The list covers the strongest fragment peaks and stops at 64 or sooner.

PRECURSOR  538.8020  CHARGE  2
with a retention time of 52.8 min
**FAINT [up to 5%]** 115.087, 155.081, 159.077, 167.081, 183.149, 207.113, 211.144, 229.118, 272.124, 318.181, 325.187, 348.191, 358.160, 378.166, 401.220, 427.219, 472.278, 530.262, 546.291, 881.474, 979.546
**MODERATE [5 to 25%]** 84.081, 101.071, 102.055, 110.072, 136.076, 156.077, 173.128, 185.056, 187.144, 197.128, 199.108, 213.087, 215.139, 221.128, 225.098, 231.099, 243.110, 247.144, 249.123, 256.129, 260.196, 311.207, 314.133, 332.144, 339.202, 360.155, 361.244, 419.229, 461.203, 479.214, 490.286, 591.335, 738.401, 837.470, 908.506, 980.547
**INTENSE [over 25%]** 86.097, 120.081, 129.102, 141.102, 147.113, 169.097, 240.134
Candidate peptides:
1. PAAVFTETLK 99%
Precursor error: -1.8 ppm | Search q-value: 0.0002 | Organism: Saccharomyces cerevisiae | Stretches of unproven order: none
Identified fragments: 141.102 is a2, 169.097 is b2, 86.097 is imm(L/I), 240.134 is b3, 129.102 is y1-18, 120.081 is imm(F), 147.113 is y1, 84.081 is imm(K-17), 361.244 is y3, 738.401 is y6, 260.196 is y2, 249.123 is FT internal, 311.207 is a4, 591.335 is y5, 215.139 is TL internal, 231.099 is TE internal, 197.128 is TL-18 internal, 339.202 is b4, 102.055 is imm(E), 332.144 is TET internal, 314.133 is TET-18 internal, 360.155 is FTE-18 internal, 187.144 is TL-28 internal, 221.128 is FT-28 internal, 490.286 is y4, 908.506 is y8, 213.087 is TE-18 internal, 247.144 is VF internal, 479.214 is FTET internal, 980.547 is y9 iso1, 837.470 is y7, 419.229 is AVFT internal, 472.278 is y4-18, 979.546 is y9, 378.166 is FTE internal, 348.191 is VFT internal, 318.181 is AVF internal

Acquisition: Species of origin: Saccharomyces cerevisiae. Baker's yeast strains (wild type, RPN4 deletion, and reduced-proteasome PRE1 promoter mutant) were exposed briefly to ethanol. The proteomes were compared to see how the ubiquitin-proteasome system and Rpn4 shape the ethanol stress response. Experimental condition: medium: YPD. Digestion: trypsin. Instrument | Q Exactive HF.